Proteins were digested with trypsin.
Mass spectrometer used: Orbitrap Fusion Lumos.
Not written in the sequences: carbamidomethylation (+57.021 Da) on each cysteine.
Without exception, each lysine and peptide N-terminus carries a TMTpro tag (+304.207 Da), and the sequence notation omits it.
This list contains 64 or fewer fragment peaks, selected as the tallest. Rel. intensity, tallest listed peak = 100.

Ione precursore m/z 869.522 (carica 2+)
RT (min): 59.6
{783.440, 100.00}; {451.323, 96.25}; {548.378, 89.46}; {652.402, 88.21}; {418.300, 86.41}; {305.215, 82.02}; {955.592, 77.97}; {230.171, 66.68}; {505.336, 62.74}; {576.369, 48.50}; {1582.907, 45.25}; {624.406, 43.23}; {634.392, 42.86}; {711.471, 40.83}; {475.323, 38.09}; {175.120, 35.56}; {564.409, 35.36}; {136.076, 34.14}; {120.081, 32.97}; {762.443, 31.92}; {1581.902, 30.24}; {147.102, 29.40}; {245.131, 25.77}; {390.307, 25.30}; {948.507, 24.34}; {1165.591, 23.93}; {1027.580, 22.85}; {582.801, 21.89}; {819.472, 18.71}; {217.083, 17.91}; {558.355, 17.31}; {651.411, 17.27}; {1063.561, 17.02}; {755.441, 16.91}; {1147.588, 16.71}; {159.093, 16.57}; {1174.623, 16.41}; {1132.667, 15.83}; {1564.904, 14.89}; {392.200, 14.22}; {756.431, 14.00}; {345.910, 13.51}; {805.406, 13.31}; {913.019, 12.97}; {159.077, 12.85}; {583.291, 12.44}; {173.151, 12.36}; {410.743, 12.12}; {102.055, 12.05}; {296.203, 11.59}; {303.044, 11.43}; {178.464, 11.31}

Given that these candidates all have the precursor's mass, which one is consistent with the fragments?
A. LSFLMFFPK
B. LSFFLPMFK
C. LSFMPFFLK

C - LSFMPFFLK.

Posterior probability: 0.99
Annotation:
783.440	b4
451.323	y1
652.402	b3
418.300	b1
305.215	cleaved tag
955.592	y5
505.336	b2
624.406	a3
634.392	b3-H2O
711.471	y3
564.409	y2
120.081	Imm-F
245.131	int(PF)
390.307	a1
1027.580	b6
1174.623	b7
392.200	int(PFF)